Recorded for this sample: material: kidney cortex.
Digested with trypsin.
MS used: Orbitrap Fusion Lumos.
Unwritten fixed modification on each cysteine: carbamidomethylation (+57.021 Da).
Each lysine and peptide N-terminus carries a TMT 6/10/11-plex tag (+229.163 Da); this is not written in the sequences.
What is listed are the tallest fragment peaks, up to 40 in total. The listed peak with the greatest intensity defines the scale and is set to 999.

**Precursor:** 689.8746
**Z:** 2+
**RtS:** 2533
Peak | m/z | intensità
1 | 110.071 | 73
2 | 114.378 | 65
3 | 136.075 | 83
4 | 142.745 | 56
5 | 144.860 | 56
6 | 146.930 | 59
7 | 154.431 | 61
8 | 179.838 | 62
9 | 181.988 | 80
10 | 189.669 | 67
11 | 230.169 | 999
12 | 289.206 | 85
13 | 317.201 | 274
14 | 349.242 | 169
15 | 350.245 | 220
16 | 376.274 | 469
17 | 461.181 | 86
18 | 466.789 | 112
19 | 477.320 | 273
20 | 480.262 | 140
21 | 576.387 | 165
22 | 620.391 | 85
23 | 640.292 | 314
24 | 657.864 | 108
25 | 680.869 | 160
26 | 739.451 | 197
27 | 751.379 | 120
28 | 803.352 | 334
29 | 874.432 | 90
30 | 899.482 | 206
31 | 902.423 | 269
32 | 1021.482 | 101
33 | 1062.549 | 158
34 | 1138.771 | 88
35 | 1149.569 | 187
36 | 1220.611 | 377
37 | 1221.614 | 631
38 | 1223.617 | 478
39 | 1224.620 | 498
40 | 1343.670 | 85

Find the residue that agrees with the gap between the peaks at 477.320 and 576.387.
With a residue mass of 99.068, valine (V) matches the gap of 99.067.

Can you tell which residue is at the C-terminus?
Residue: lysine (K).

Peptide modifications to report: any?
No modifications to list.

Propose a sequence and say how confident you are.
SYCYVTK, 0.99

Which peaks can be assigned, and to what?
376.274 (y1); 477.320 (y2); 576.387 (y3); 739.451 (y4); 899.482 (y5); 1062.549 (y6); 317.201 (b1); 480.262 (b2); 640.292 (b3); 803.352 (b4); 902.423 (b5); 289.206 (a1); 874.432 (a5); 680.869 (parent-H2O(2+)); 136.075 (imm Y); 230.169 (intact tag)